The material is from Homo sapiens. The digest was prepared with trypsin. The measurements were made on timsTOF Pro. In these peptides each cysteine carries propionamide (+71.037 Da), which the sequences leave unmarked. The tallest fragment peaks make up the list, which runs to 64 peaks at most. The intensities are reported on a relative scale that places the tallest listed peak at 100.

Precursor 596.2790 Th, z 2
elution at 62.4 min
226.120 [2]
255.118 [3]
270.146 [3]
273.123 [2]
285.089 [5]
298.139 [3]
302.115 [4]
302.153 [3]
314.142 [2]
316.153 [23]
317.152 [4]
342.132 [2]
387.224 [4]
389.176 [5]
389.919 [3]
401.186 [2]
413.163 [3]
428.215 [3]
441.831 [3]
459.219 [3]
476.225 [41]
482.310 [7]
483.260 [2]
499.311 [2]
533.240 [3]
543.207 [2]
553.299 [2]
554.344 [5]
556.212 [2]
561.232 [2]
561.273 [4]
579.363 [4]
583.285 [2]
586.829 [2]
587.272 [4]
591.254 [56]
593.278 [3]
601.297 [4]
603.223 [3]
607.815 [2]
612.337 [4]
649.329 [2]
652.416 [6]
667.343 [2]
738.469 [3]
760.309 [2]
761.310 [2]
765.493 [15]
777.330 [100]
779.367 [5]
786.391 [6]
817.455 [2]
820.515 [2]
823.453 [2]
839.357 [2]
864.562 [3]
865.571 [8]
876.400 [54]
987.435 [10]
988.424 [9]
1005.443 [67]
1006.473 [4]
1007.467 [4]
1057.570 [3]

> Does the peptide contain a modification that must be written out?
The answer is no.

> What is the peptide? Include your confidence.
{"SVEVWDWDR": "99%"}

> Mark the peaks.
y(5)+ at 777.33, y(7)+ at 1005.44, y(4)+ at 591.25, y(6)+ at 876.40, y(3)+ at 476.23, b(3)+ at 316.15, y(7)-H2O+ at 987.44, y(7)-NH3+ at 988.42, b(5)+ at 601.30, int(WD) at 302.12, precursor-H2O++ at 587.27, int(WDWD) at 603.22, b(3)-H2O+ at 298.14, b(5)-H2O+ at 583.29, y(5)-NH3+ at 760.31, y(2)-NH3+ at 273.12

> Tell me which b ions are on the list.
b3 and b5.

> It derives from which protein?
Protein kinase C gamma type (PRKCG, P05129), residues 241 to 249.

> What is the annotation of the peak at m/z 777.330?
The identity of the m/z 777.330 peak is y(5)+: the last 5 residues (WDWDR), charge 1+.